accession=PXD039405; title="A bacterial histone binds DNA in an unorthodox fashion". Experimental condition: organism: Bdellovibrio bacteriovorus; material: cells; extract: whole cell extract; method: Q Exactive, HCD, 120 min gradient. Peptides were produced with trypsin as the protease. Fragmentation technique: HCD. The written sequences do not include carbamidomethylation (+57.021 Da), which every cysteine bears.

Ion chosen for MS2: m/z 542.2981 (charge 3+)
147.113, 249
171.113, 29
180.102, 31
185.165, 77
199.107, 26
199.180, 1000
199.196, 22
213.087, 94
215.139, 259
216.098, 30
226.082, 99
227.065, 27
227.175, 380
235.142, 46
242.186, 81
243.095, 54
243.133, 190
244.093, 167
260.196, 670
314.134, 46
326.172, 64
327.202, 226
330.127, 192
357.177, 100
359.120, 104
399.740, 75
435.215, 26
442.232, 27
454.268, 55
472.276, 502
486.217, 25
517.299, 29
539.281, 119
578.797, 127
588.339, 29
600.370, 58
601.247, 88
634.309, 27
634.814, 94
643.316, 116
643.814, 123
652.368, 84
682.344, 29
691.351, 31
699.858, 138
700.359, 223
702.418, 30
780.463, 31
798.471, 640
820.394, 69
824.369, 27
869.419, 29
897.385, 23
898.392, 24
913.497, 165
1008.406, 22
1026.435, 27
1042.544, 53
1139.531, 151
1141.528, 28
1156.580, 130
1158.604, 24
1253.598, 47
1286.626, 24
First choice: LILENEDPTKPDLK [high]
Formula: C72H121N17O25
Bonds covered: 10 of 13
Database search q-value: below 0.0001
Protein: Adventurous gliding motility protein U (B9G79_11430, A0A1Z3N9J3)
Protein positions: 421-434
Organism: Bdellovibrio bacteriovorus
Stretches of unproven order: P8-T9, P11-D12
Interpreted peaks: 147.113 [y1]; 171.113 [internal PT-CO]; 199.107 [internal PT]; 199.180 [a2]; 213.087 [internal DP]; 215.139 [internal LE-CO]; 216.098 [internal EN-CO]; 226.082 [internal EN-H2O]; 227.175 [b2]; 242.186 [y2-H2O]; 243.133 [internal LE]; 244.093 [internal EN]; 260.196 [y2]; 314.134 [internal DPT]; 326.172 [internal PDL]; 327.202 [internal PTK]; 357.177 [internal LEN]; 359.120 [internal NED]; 399.740 [y7 2+]; 442.232 [internal DPTK]; 454.268 [y4-H2O]; 472.276 [y4]; 486.217 [internal LENE]; 539.281 [internal PTKPD]; 578.797 [y10 2+]; 600.370 [y5]; 634.309 [y11-H2O 2+]; 643.316 [y11 2+]; 643.814 [y11 2+ iso1]; 652.368 [internal PTKPDL]; 691.351 [y12-NH3 2+]; 699.858 [y12 2+]; 700.359 [y12 2+ iso1]; 780.463 [y7-H2O]; 798.471 [y7]; 913.497 [y8]; 1042.544 [y9]; 1156.580 [y10]